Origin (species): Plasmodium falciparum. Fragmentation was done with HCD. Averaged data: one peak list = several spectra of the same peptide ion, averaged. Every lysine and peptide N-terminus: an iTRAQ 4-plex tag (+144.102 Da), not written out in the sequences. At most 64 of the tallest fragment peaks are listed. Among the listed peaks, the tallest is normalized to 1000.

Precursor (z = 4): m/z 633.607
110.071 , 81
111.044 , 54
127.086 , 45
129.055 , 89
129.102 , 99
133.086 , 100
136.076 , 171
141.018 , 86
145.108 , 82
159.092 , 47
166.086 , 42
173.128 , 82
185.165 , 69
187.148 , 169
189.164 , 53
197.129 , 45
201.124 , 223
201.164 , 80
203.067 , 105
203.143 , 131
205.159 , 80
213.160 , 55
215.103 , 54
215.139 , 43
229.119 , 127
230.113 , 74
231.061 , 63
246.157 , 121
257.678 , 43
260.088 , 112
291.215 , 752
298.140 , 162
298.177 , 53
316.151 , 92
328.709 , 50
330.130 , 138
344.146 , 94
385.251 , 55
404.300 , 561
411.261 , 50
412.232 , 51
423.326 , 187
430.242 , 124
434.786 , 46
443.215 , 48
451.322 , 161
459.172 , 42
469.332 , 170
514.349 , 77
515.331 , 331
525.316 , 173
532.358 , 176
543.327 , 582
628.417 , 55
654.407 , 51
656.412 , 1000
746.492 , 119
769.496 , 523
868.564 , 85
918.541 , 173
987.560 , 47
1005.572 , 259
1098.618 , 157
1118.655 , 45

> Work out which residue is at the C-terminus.
Lysine (K).

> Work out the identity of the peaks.
656.412,b5
291.215,y1
543.327,b4
404.300,y2
769.496,b6
515.331,y3-NH3
1005.572,y8
201.124,int. SL
532.358,y3
525.316,b4-H2O
918.541,y7
187.148,int. LT-CO
298.140,int. IDS-H2O
1098.618,b9
330.130,int. VDD
229.119,int. DI
430.242,b3
246.157,b1
746.492,y5
260.088,int. SGD
203.067,int. DS
344.146,int. DDI
316.151,int. IDS
868.564,b7
145.108,tag ion
173.128,int. SL-CO
514.349,y3-H2O
230.113,int. TQ
185.165,int. LV-CO
231.061,int. DD
628.417,a5
213.160,int. LV
215.103,int. VD
298.177,int. PSL
412.232,b3-H2O
411.261,int. PSLL
443.215,int. LVDD
987.560,y8-H2O
1118.655,y9
197.129,int. LT-H2O
215.139,int. LT
459.172,int. DDID

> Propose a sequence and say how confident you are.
{"TPSLLLVDDIDSLSGDLTQLK": "near certain"}